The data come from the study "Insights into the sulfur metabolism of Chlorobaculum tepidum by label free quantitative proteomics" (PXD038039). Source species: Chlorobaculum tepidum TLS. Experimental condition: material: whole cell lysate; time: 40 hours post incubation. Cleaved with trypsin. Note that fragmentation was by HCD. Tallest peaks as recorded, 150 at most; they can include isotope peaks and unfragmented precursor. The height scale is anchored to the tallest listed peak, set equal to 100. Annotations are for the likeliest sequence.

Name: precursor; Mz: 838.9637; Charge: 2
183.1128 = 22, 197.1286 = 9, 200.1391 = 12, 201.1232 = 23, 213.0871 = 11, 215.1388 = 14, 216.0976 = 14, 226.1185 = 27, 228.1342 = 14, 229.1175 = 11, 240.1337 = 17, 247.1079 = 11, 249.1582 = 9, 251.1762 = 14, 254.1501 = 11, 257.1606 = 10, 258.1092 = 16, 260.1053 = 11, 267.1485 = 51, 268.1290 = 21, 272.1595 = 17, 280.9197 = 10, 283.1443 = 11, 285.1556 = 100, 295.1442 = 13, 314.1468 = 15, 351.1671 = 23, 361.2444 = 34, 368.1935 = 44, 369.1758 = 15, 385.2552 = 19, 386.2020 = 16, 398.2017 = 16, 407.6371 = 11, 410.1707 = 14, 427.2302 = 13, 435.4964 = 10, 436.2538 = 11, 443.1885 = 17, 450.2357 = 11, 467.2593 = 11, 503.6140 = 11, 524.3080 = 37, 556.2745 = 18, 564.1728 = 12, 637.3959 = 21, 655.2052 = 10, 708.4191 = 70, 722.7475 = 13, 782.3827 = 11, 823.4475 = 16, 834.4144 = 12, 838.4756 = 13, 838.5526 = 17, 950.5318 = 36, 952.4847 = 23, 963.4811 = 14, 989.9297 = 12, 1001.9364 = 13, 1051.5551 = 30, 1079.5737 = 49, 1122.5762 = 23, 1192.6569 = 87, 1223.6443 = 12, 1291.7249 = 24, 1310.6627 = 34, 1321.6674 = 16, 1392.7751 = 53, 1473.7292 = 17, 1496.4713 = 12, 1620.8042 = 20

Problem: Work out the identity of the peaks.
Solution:
| m/z | ion |
|---|---|
| 285.1556 | b3+ |
| 1192.6569 | y10+ |
| 1392.7751 | y12+ |
| 267.1485 | b3-H2O+ |
| 1079.5737 | y9+ |
| 368.1935 | b4-H2O+ |
| 524.3080 | y4+ |
| 950.5318 | y8+ |
| 361.2444 | y3+ |
| 1291.7249 | y11+ |
| 201.1232 | int. TV |
| 183.1128 | int. TV-H2O |
| 637.3959 | y5+ |
| 268.1290 | b3-NH3+ |
| 443.1885 | int. ENQA |
| 272.1595 | int. GIT |
| 386.2020 | b4+ |
| 314.1468 | int. NQA |
| 369.1758 | b4-NH3+ |
| 215.1388 | int. IT |
| 427.2302 | int. NQAL |
| 467.2593 | b5-H2O+ |
| 254.1501 | int. GIT-H2O |
| 257.1606 | a3+ |
| 197.1286 | int. IT-H2O |

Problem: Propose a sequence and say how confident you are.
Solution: NGITVLENQALYTLK (confidence 99%)